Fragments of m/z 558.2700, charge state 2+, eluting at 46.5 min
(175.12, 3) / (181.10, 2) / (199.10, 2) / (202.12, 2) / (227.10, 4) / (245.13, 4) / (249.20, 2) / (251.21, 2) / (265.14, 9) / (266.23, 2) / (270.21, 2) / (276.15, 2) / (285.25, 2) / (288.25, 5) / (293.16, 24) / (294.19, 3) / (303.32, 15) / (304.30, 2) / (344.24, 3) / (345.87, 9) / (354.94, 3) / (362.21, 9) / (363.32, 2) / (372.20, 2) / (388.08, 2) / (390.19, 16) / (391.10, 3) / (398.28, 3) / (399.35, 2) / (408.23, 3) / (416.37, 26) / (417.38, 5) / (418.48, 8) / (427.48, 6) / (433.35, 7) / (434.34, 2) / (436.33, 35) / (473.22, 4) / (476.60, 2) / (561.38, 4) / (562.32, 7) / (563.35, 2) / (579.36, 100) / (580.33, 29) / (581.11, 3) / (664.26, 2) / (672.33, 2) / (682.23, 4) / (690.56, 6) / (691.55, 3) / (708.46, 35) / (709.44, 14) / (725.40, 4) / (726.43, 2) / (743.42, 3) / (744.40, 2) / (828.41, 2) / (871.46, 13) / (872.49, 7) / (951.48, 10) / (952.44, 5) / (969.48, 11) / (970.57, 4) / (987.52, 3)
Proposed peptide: EDYEYIRK
Confidence: confident, 99%
Modified residues: none; Elemental formula: C50H74N12O17; Calculated monoisotopic mass: 1114.5295 Da; Mass error: -3.6 ppm; Intensity explained: 72%; Bond coverage: 6 of 7; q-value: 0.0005; Measured neutral mass: 1114.525 Da
Peak assignments:
y4: 579.36
y5: 708.46
y6++: 436.33
y4 iso1: 580.33
y3: 416.37
b3-H2O: 390.19
y2: 303.32
y5 iso1: 709.44
y6: 871.46
b7: 969.48
b7-H2O: 951.48
y5-H2O++: 345.87
y4-NH3: 562.32
y6 iso1: 872.49
y3 iso1: 417.38
b2: 245.13
b5-H2O: 682.23
b7 iso1: 970.57
y4-H2O: 561.38
b2-H2O: 227.10
y5++: 354.94
b3: 408.23
b3-H2O iso1: 391.10
y3-H2O: 398.28
y2-H2O: 285.25
y4-NH3 iso1: 563.35

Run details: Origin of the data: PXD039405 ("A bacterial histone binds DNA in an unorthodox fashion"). Digestion was done with trypsin. MS/MS fragmentation: CID. Fragment masses are of low resolution, good to about 0.5 m/z.